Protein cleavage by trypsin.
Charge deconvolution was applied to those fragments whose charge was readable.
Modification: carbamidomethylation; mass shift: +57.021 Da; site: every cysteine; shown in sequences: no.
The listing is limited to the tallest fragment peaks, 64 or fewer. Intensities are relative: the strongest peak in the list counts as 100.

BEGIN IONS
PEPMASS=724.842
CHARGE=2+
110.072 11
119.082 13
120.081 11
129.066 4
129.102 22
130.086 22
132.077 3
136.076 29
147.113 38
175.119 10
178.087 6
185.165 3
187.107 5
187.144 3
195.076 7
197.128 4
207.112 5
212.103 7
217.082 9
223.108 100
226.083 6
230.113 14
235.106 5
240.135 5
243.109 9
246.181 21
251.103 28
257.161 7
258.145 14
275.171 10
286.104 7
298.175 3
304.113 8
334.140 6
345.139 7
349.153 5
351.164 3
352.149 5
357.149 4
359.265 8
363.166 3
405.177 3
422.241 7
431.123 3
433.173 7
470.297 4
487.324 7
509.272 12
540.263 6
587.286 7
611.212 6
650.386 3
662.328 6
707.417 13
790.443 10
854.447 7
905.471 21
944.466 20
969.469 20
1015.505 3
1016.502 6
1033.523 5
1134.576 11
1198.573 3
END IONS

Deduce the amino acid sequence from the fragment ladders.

The precursor at m/z 724.842, charge 2+, has a neutral mass of 1447.669 Da.

From the C-terminus, the y series, with water plus one proton (19.018) as its origin:
y1 147.113: +128.095 = K
y2 246.181: +99.068 = V
y3 359.265: +113.084 = L/I
y4 487.324: +128.059 = Q
y5 650.386: +163.062 = Y
y7 854.447: +204.061 = tentatively G + M(+15.99), order unknown
y8 969.469: +115.022 = D
y10 1198.573: +229.104 = tentatively Q + T, order unknown
The last y ion falls 250.10 short of MH+, which corresponds to tentatively S + Y, order unknown

Start at 1.007 (a proton) and follow the b series from the N-terminus:
b2 251.103: +250.096 = tentatively S + Y, order unknown
b3 352.149: +101.046 = T

Between the cleavages of b 352.149 and y 969.469, by the precursor mass: 128.07 = Q

These singly charged ions give only part of the sequence: {250.096}TQD{204.061}YQLVK. Read L as L or I.

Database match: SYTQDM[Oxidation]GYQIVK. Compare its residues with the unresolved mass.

SY accounts for the 250.096 gap (calc. 250.095).
M[Oxidation]G accounts for the 204.061 gap (calc. 204.057).
The whole peptide comes to 1447.665 Da, against 1447.669 measured.

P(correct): 0.99
Fragment assignments: y1-H2O at 129.102, y1-NH3 at 130.086, immonium Y at 136.076, y1 at 147.113, int(TQ-H2O) at 212.103, a2 at 223.108, int(TQ) at 230.113, y2 at 246.181, b2 at 251.103, b3-H2O at 334.140, int(TQD) at 345.139, int(GYQ) at 349.153, b3 at 352.149, y3 at 359.265, y4-NH3 at 470.297, y4 at 487.324, y9-H2O^2 at 540.263, y5 at 650.386, y7-CH4SO at 790.443, y7 at 854.447, y8-CH4SO at 905.471, y8 at 969.469, y10-CH4SO at 1134.576, y10 at 1198.573